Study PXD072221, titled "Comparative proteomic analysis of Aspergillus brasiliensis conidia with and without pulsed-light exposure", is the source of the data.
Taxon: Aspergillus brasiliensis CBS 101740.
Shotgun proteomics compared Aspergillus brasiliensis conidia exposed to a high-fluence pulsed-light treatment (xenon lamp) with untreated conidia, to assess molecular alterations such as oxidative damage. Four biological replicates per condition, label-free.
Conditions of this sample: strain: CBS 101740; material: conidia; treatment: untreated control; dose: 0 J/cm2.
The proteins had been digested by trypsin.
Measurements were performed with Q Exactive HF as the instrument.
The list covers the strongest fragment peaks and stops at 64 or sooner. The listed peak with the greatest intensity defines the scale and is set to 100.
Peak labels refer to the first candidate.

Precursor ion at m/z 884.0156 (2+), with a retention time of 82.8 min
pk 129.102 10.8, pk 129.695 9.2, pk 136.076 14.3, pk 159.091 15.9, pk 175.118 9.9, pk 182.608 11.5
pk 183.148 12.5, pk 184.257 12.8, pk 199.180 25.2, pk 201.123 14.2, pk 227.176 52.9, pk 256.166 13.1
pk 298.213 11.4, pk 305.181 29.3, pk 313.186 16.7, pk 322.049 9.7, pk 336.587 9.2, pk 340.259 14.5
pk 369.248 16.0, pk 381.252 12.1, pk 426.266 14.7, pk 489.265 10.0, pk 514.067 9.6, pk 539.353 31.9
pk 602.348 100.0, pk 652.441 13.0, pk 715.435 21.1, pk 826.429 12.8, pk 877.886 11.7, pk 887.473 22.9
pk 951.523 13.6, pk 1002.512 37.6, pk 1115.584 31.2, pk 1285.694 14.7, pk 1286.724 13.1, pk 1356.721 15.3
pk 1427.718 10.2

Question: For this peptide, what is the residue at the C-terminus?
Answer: Residue: lysine (K).

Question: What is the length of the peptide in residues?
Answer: Number of residues: 18.

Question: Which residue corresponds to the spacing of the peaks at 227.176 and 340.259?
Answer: Gap: 113.083 | Match: leucine or isoleucine (L/I) | Residue mass: 113.084

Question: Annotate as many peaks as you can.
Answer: y3 +TGK (305.18); y6 +PTV (602.35); y7 +I (715.44); y9 +GD (887.47); y10 +D (1002.51); y11 +L (1115.58); y13 +GL (1285.69); y14 +A (1356.72); b2 +LL (227.18); b3 +I (340.26); b6 +AAG (539.35); b7 +L (652.44); y1-H2O (129.10); a2 (199.18); internal-TV (201.12); internal-IAA (256.17); internal-LIA (298.21); internal-IAAG (313.19); internal-LIAA (369.25)

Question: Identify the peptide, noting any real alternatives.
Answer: LLIAAGLLDGDIPTVTGK (0.99)

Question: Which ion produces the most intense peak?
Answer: m/z 602.348 is labelled y6, which refers to the last 6 residues (PTVTGK), charge 1+.

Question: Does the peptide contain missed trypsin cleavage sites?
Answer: Zero missed sites.

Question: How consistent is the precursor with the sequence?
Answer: The expected m/z is 884.0168, making the error -1.3 ppm.

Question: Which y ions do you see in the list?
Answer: y3, y6, y7, y9, y10, y11, y13 and y14.